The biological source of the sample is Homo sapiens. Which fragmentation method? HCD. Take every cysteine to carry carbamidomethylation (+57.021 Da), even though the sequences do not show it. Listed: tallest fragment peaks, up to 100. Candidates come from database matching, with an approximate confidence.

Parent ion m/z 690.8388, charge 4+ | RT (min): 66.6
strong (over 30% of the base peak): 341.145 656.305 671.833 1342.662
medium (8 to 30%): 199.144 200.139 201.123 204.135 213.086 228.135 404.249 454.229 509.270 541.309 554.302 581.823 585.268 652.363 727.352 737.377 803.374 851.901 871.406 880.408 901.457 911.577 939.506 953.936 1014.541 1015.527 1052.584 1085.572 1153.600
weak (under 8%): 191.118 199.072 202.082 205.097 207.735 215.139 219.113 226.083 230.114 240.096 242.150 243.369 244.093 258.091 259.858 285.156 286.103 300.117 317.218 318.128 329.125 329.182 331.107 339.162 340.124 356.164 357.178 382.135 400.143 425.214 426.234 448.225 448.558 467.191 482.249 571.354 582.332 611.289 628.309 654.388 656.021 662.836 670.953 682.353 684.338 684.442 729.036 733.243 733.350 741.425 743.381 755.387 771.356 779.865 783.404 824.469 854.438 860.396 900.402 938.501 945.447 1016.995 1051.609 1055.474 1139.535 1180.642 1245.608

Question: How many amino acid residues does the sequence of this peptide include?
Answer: 26 residues long.

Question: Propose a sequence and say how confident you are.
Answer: VVPDQLMAFGGSSEPCALCSLHSIGK, 0.99

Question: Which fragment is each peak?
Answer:
204.135	y2 +GK
317.218	y3 +I
404.249	y4 +S
541.309	y5 +H
654.388	y6 +L
741.425	y7 +S
901.457	y8 +C
1014.541	y9 +L
1085.572	y10 +A
1245.608	y11 +C
1342.662	y12 +P
671.833	y12++
448.225	y12+++
779.865	y14++ +SE
851.901	y16++ +GS
880.408	y17++ +G
953.936	y18++ +F
199.144	b2 +VV
652.363	b6
783.404	b7 +M
854.438	b8 +A
662.836	y12-H2O++
727.352	y13-H2O++
771.356	y14-NH3++
871.406	y17-H2O++
191.118	int(AF-CO)
201.123	int(SL)
202.082	int(GGS)
205.097	int(FG)
213.086	int(PD)
219.113	int(AF)
242.150	int(QL)
244.093	int(DQ)
258.091	int(PC)
329.125	int(PCA)
341.145	int(PDQ)
357.178	int(DQL)
425.214	int(SLHS)
454.229	int(PDQL)
585.268	int(PDQLM)
656.305	int(PDQLMA)
448.558	y12+++ isotope

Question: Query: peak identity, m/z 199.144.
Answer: m/z 199.144 is assigned as b2, that is, the first 2 residues (VV), charge 1+.